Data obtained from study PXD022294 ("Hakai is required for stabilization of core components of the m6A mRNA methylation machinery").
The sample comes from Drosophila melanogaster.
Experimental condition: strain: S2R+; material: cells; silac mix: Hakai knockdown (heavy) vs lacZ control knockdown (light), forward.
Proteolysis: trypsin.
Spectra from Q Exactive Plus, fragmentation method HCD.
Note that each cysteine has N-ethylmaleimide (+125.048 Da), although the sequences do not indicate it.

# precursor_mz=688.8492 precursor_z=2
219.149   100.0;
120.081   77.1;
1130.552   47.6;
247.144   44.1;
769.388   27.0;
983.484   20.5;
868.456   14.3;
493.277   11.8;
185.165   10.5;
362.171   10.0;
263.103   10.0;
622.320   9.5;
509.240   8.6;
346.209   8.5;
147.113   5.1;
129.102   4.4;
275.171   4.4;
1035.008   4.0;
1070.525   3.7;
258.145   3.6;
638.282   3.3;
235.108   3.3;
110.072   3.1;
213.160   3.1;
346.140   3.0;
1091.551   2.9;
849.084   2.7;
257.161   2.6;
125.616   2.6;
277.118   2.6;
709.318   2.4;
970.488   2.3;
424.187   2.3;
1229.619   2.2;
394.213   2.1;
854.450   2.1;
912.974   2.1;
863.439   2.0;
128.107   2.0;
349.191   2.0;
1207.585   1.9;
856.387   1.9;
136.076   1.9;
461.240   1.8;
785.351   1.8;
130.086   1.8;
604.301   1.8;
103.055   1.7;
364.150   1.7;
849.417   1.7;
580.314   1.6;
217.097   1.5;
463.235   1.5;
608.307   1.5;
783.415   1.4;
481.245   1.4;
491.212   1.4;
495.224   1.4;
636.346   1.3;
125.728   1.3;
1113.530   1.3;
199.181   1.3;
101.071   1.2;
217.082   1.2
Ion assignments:
147.11 → y1
275.17 → y2
346.21 → y3
493.28 → y4
622.32 → y5
769.39 → y6
868.46 → y7
983.48 → y8
1130.55 → y9
1229.62 → y10
247.14 → b2
394.21 → b3
509.24 → b4
608.31 → b5
129.10 → y1-H2O
130.09 → y1-NH3
257.16 → y2-H2O
258.15 → y2-NH3
1113.53 → y9-NH3
219.15 → a2
481.25 → a4
580.31 → a5
235.11 → internal-FD-CO
263.10 → internal-FD
277.12 → internal-FE
362.17 → internal-VFD
424.19 → internal-FEF
461.24 → internal-VFDV
491.21 → internal-DVFE
495.22 → internal-FEFA
101.07 → imm. Q
120.08 → imm. F
Assignment: FVFDVFEFAQK (0.99)
PTMs: none
Formula: C69H93N13O17
Calculated mass: 1375.6812 Da
Explained intensity: 85%
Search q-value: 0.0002
Order not shown by the fragments: none